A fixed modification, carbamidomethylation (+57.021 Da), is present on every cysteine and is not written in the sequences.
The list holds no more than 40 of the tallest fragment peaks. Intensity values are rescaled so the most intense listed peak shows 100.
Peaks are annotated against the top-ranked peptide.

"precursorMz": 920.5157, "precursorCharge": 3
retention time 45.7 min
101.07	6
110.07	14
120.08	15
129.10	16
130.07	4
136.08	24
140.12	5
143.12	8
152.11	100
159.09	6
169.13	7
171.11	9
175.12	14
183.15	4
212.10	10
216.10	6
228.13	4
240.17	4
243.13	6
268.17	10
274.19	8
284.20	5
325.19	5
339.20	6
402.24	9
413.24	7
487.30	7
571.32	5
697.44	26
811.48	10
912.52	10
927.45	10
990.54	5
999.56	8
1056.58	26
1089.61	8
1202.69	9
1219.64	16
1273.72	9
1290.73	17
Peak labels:
- 175.12: y1
- 274.19: y2
- 487.30: y4
- 697.44: y6
- 811.48: y7
- 912.52: y8
- 999.56: y9
- 1056.58: y10
- 1219.64: y11
- 171.11: b2
- 284.20: b3
- 413.24: b4
- 990.54: b10
- 1089.61: b11
- 1202.69: b12
- 1273.72: b13
- 143.12: a2
- 212.10: NP internal
- 216.10: TN internal
- 228.13: IN internal
- 240.17: AK(+68.03)-CO internal
- 243.13: LE internal
- 268.17: AK(+68.03) internal
- 325.19: NPI internal
- 339.20: AK(+68.03)A internal
- 110.07: imm H
- 136.08: imm Y
Assignment: AVLEVAGVHNVLAK(+68.03)AYGSTNPINVVR - secure, 99%
PTMs: crotonylation on K14
Calculated mass: 2758.5130 Da
Explained intensity: 57%
Bonds covered: 16 of 25
Species: Escherichia coli
Precursor neutral mass: 2758.525 Da

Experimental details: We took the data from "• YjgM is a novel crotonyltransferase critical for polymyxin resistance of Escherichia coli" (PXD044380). Source species: Escherichia coli. Cleavage enzyme: trypsin. MS/MS on Q Exactive, fragmentation by HCD.